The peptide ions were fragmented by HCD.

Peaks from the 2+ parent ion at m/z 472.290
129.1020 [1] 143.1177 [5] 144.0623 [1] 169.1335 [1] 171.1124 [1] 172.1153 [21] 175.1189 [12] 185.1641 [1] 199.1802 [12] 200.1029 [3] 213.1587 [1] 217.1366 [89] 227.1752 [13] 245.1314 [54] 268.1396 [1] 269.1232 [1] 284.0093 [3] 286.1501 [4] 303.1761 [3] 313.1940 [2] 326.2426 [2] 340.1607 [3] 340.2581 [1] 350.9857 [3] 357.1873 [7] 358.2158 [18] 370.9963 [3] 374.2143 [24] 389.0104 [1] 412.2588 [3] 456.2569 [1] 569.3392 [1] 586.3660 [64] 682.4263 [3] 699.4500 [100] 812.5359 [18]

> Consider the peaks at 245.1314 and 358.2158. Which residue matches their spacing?
The distance between the peaks is 113.0844, which fits the residue mass of leucine or isoleucine (L/I), 113.0841.

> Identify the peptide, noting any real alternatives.
MLLLVAQR
Estimated confidence: 99%

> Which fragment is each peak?
mz,ion
175.1189,y(1)
303.1761,y(2)
374.2143,y(3)
586.3660,y(5)
699.4500,y(6)
812.5359,y(7)
245.1314,b(2)
358.2158,b(3)
286.1501,y(2)-NH3
357.1873,y(3)-NH3
456.2569,y(4)-NH3
569.3392,y(5)-NH3
682.4263,y(6)-NH3
217.1366,a(2)
143.1177,internal VA-CO
171.1124,internal VA
185.1641,internal LV-CO
199.1802,internal LL-CO
200.1029,internal AQ
213.1587,internal LV
227.1752,internal LL
326.2426,internal LLV
340.2581,internal LLL

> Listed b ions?
b2 and b3.

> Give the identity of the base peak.
Identity of m/z 699.4500: y(6) - the last 6 residues (LLVAQR), charge 1+.

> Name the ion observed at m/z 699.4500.
What appears at m/z 699.4500 is y(6), namely the last 6 residues (LLVAQR), charge 1+.